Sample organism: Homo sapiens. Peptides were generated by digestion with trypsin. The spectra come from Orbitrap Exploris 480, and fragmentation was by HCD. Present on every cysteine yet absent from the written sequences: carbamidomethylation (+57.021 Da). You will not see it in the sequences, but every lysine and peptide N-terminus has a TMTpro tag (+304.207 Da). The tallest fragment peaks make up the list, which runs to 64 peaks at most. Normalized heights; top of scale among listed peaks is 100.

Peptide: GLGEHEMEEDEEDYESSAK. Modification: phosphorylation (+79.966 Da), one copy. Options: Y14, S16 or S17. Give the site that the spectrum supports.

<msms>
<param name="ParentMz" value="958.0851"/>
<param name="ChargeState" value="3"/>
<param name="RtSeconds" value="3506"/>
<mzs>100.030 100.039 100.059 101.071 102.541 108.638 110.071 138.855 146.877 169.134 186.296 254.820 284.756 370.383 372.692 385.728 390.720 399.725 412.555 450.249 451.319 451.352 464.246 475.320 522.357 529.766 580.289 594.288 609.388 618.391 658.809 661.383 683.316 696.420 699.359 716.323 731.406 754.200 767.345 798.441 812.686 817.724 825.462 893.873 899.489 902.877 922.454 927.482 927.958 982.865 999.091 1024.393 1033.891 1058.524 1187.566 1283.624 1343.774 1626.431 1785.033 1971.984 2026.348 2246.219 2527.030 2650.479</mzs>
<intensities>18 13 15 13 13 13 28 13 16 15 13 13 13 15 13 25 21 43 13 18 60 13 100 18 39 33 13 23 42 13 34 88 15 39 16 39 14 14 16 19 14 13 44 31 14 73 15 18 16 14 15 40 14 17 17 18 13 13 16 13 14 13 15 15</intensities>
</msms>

The evidence from y4 at 696.420, y5 at 825.462 and b14++ at 1024.393 fits Y14 and not S16. A modification at Y14 accounts for y3 at 609.388, y5 at 825.462 and b14++ at 1024.393, whereas one at S17 does not. The modification resides on Y14; written in full, GLGEHEMEEDEEDY[+79.9663]ESSAK.

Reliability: 99%
Marked peaks:
ion	m/z
immonium H	110.071
b5-H2O++	390.720
b5++	399.725
y1	451.319
b6++	464.246
b2	475.320
y2	522.357
b7++	529.766
b8++	594.288
y3	609.388
b9++	658.809
b4	661.383
y4	696.420
b10++	716.323
b5	798.441
y5	825.462
b13-H2O++	893.873
a6	899.489
b13++	902.877
b6	927.482
b14++	1024.393
b7	1058.524
b8	1187.566